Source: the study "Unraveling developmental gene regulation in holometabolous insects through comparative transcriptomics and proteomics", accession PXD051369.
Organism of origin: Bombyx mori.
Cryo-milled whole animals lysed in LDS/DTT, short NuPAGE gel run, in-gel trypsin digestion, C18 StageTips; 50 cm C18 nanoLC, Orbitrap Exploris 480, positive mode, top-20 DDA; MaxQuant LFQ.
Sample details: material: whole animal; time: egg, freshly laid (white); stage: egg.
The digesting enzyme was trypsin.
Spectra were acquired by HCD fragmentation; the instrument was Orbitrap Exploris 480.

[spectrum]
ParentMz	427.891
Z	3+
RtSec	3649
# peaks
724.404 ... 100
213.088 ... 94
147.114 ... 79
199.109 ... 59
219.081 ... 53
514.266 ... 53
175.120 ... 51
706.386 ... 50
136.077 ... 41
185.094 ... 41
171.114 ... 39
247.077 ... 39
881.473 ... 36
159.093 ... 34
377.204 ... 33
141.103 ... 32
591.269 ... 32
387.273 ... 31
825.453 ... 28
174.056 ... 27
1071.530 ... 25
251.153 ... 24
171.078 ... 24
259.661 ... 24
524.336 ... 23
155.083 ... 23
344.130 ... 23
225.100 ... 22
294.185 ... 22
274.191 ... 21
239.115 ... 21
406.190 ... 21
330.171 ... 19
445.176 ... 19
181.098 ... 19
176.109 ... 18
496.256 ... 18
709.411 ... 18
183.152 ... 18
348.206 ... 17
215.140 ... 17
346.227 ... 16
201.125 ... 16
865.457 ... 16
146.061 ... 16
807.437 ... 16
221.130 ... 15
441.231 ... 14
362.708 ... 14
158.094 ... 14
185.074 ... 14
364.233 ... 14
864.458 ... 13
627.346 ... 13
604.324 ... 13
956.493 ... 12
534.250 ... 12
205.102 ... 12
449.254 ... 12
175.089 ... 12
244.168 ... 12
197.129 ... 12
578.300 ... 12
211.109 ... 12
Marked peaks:
- 147.114: y1 +K
- 377.204: y3 +TE
- 514.266: y4 +H
- 627.346: y5 +L
- 724.404: y6 +P
- 362.708: y6++
- 825.453: y7 +T
- 956.493: y8 +M
- 1071.530: y9 +D
- 496.256: y4-H2O
- 807.437: y7-H2O
- 183.152: a2
- 344.130: internal PDM
- 348.206: internal PLH
- 445.176: internal PDMT
- 449.254: internal TPLH
- 578.300: internal PLHTE
Call: LPDMTPLHTEK
Assignment confidence: very high, 99%
Modifications: none; Chemical formula: C56H92N14O18S; Calculated monoisotopic mass: 1280.6435 Da; Share of listed intensity explained: 29%; Backbone bonds with an ion: 8 of 10; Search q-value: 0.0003; From protein: DNA damage-binding protein 1 (A0A8R2AJ91); Residues: 568-578; Taxon: Bombyx mori; Neutral mass: 1280.651 Da